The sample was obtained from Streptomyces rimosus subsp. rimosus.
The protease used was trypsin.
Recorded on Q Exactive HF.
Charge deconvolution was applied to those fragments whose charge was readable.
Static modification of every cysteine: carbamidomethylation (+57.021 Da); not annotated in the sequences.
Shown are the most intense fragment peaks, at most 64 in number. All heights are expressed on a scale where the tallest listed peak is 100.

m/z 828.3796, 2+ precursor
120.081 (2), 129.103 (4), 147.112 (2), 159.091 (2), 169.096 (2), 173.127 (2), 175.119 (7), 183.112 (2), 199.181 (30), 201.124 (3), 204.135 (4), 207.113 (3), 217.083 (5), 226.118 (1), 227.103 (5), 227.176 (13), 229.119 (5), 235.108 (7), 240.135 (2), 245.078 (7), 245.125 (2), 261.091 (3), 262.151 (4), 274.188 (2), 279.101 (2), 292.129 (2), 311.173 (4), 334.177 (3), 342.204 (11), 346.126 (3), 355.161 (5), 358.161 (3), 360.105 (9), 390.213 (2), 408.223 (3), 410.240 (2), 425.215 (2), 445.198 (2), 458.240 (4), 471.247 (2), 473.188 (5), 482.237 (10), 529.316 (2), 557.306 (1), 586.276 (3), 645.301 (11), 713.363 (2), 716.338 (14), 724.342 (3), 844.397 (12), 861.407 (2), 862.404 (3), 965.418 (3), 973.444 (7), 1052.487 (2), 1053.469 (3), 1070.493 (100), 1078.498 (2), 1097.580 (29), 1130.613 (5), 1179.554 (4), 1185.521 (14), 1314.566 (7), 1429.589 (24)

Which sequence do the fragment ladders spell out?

Precursor: m/z 828.3796; charge: 2+; neutral mass: 1654.745 Da.

Series: y; read from: C-terminus; start: water plus a proton (19.018):
y1 175.119: +156.101 = R
y2 262.151: +87.032 = S
y3 425.215: +163.064 = Y
y4 482.237: +57.022 = G
y5 645.301: +163.064 = Y
y6 716.338: +71.037 = A
y7 844.397: +128.059 = Q
y8 973.444: +129.047 = E
y9 1070.493: +97.049 = P
y10 1185.521: +115.028 = D
y11 1314.566: +129.045 = E
y12 1429.589: +115.023 = D
From the last y ion to the intact peptide (MH+): 226.16 = possibly L/I + L/I

Reading from the N-terminal end, the b series starts at a proton (1.007):
b2 227.176: +226.169 = possibly L/I + L/I
b3 342.204: +115.028 = D
b4 471.247: +129.043 = E
b5 586.276: +115.029 = D

From these steps alone: <226.169>DEDPEQAYGYSR.

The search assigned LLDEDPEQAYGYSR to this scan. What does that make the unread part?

226.169: LL, 226.168 by calculation
Peptide mass: 1654.747 Da (calculated).

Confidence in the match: 99%
Fragment annotation: y(1) (175.119), y(2) (262.151), y(3) (425.215), y(4) (482.237), y(5) (645.301), y(6) (716.338), y(7) (844.397), y(8) (973.444), y(9) (1070.493), y(10) (1185.521), y(11) (1314.566), y(12) (1429.589), b(2) (227.176), b(3) (342.204), b(4) (471.247), b(5) (586.276), y(2)-NH3 (245.125), y(9)-H2O (1052.487), y(9)-NH3 (1053.469), a(2) (199.181), internal LD-CO (201.124), internal AY-CO (207.113), internal DE-CO (217.083), internal PE (227.103), internal LD (229.119), internal AY (235.108), internal DE (245.078), internal AYG (292.129), internal PEQ (355.161), internal LDE (358.161), internal DED (360.105), internal LDED (473.188)